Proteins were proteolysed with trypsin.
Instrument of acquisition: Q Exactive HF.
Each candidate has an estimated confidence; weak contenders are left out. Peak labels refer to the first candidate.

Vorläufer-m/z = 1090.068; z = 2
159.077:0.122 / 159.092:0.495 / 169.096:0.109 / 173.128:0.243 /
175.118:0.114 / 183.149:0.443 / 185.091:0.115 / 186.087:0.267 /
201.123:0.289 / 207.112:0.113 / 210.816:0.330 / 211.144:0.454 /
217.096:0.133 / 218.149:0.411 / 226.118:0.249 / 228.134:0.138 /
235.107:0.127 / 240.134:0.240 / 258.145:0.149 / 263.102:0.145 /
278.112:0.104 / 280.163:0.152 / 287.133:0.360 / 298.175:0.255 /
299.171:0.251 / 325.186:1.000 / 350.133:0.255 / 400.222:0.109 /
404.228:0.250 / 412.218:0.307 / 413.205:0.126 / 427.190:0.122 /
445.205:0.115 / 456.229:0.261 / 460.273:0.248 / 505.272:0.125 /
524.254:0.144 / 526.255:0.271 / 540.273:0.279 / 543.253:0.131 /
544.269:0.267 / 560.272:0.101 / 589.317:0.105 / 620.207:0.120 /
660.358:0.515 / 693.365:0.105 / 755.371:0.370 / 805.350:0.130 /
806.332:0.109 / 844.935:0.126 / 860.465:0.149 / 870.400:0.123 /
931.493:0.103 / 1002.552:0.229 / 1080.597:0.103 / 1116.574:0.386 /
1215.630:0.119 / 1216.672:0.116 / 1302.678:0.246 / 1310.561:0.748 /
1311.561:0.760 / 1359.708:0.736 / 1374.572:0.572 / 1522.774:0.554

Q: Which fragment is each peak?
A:
b2-H2O	169.096
y2-NH3	201.123
y2	218.149
b3-H2O	240.134
b3	258.145
int(TGQ)	287.133
int(GQL)	299.171
y4	460.273
b6-H2O	526.255
b6	544.269
y5	589.317
y6	660.358
y8	860.465
y9	931.493
y10	1002.552
y11	1116.574
y13	1302.678
y14	1359.708
y15	1522.774

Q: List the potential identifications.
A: VSATGQLYGSVNAATVAEELAK
Probability: 99%

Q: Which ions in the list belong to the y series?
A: y2, y4, y5, y6, y8, y9, y10, y11, y13, y14 and y15.

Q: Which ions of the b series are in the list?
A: b3 and b6.

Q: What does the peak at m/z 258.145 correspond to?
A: The signal at m/z 258.145 corresponds to b3, namely the first 3 residues (VSA), charge 1+.

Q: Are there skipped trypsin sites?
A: It has none.